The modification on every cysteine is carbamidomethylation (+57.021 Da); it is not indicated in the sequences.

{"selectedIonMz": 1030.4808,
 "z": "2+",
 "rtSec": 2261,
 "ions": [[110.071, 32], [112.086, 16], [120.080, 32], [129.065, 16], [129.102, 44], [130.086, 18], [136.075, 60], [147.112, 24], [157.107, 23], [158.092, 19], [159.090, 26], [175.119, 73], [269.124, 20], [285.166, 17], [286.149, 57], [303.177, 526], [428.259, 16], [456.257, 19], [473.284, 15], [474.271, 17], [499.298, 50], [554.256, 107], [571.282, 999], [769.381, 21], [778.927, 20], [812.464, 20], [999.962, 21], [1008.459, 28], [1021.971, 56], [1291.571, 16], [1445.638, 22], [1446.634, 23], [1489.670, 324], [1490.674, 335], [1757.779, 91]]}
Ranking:
1. REGIDPTPYYWYTDQR (90%)
PTMs: none; Mass error: +1.7 ppm; Share of listed intensity explained: 88%; Order not fixed by the main ion series: R1-E2, G3-I4, P6-T7, P8-D14
Annotated peaks:
| m/z | ion |
|---|---|
| 112.086 | Imm-R-NH3 |
| 136.075 | Imm-Y |
| 157.107 | y1-H2O |
| 158.092 | y1-NH3 |
| 159.090 | Imm-W |
| 175.119 | y1 |
| 269.124 | b2-NH3 |
| 285.166 | y2-H2O |
| 286.149 | b2 |
| 303.177 | y2 |
| 428.259 | a4 |
| 456.257 | b4 |
| 554.256 | b5-NH3 |
| 571.282 | b5 |
| 769.381 | b7 |
| 1021.971 | parent-NH3++ |
| 1291.571 | y9 |
| 1489.670 | y11 |
| 1490.674 | y11 M+1 |
| 1757.779 | b14 |

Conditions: Material from Homo sapiens was analysed. Peptide fragmentation: HCD.